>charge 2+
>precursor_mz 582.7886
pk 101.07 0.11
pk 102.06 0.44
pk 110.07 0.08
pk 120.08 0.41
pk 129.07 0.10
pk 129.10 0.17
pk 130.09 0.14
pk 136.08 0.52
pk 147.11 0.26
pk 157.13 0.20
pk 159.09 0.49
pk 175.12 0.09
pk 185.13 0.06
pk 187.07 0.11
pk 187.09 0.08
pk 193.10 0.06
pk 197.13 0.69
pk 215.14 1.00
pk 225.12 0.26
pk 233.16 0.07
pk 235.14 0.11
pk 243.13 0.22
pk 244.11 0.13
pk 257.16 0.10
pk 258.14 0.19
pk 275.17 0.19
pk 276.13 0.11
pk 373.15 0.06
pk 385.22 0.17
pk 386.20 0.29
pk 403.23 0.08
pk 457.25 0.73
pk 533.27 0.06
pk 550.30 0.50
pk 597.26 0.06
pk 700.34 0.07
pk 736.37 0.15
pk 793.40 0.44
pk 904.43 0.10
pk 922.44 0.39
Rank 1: ELEGWFQQK - 99%
Elemental formula: C54H77N13O16 | Share of listed intensity explained: 70% | Bond coverage: 7 of 8 | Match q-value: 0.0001 | Protein match: Si:dkeyp-113d7.4 protein (krt1-19e, Q1JQ08) | Taxon: Danio rerio
Interpreted peaks:
| m/z | ion |
|---|---|
| 101.07 | immonium Q |
| 102.06 | a1 |
| 120.08 | immonium F |
| 129.10 | y1-H2O |
| 130.09 | y1-NH3 |
| 147.11 | y1 |
| 159.09 | immonium W |
| 187.07 | int EG |
| 215.14 | a2 |
| 225.12 | b2-H2O |
| 243.13 | b2 |
| 244.11 | int GW |
| 257.16 | y2-H2O |
| 258.14 | y2-NH3 |
| 275.17 | y2 |
| 276.13 | int FQ |
| 373.15 | int EGW |
| 385.22 | y3-H2O |
| 386.20 | y3-NH3 |
| 403.23 | y3 |
| 533.27 | y4-NH3 |
| 550.30 | y4 |
| 597.26 | b5-H2O |
| 736.37 | y5 |
| 793.40 | y6 |
| 904.43 | y7-H2O |
| 922.44 | y7 |

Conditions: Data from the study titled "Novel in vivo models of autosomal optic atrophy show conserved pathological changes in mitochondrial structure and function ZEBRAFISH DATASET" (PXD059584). This sample is of Danio rerio origin. The sample: material: larval heads. Enzymatic digestion was performed using trypsin. MS instrument: Q Exactive. Fragment peaks have been charge-reduced to 1+ wherever their charge could be determined.